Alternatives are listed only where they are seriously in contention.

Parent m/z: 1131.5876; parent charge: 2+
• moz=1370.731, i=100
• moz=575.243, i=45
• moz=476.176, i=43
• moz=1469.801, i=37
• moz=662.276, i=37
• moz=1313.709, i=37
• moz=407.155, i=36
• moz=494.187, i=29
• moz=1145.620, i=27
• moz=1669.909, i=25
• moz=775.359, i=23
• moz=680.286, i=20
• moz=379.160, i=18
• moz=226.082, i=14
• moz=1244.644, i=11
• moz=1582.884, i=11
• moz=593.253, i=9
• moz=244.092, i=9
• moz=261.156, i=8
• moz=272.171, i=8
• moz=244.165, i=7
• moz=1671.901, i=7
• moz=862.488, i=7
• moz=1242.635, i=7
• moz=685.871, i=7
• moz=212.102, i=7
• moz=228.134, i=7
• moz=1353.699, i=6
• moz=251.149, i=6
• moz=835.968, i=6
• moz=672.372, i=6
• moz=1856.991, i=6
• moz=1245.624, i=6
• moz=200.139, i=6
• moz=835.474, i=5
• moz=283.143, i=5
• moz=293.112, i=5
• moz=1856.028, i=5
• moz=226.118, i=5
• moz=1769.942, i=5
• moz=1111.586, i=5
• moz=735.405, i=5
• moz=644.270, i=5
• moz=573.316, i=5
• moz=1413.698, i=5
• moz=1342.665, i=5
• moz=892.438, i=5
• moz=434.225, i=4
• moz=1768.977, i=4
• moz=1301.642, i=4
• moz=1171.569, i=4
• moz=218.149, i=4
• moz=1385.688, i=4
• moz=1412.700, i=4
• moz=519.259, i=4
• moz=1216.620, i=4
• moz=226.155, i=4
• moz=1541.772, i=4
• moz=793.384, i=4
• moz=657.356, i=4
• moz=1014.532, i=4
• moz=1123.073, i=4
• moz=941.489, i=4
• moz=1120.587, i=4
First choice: (ac)-SNYSVSLVGPAPWGFRLQGGK
Estimated probability: 99%
Not ruled out: n/a
Formula: C104H156N28O29 | Precursor mass error: +0.6 ppm | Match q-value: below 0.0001 | Organism: Mus musculus | Neutral mass: 2261.161 Da | Residues the ladder does not order: S1-N2, P10-A11, P12-W13, G14-Q18, G19-K21
Fragment ions: y13 1370.731 | b5-H2O 575.243 | b4-H2O 476.176 | y14 1469.801 | b6-H2O 662.276 | y12 1313.709 | b3 407.155 | b4 494.187 | y10 1145.620 | y16 1669.909 | b7-H2O 775.359 | b6 680.286 | a3 379.160 | b2-H2O 226.082 | y15 1582.884 | b5 593.253 | b2 244.092 | y3 261.156 | y8 862.488 | y13 2+ 685.871 | y13-NH3 1353.699 | y16 2+ 835.474 | y18 1856.028 | internal GPA 226.118 | y14 2+ 735.405 | y10 2+ 573.316 | b8 892.438 | y17 1768.977 | y12 2+ 657.356 | prec-NH3 2+ 1123.073

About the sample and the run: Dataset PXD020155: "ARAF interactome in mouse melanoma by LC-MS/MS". Sample species: Mus musculus. Experimental condition: strain: NRAS-mutated mouse melanoma cells; material: cultured melanoma cells; medium: HAM F-12 with 10% fetal bovine serum; extract: anti-ARAF immunoprecipitation, on-bead tryptic digest. For digestion, trypsin was used. Spectra were recorded on Q Exactive HF-X using HCD fragmentation.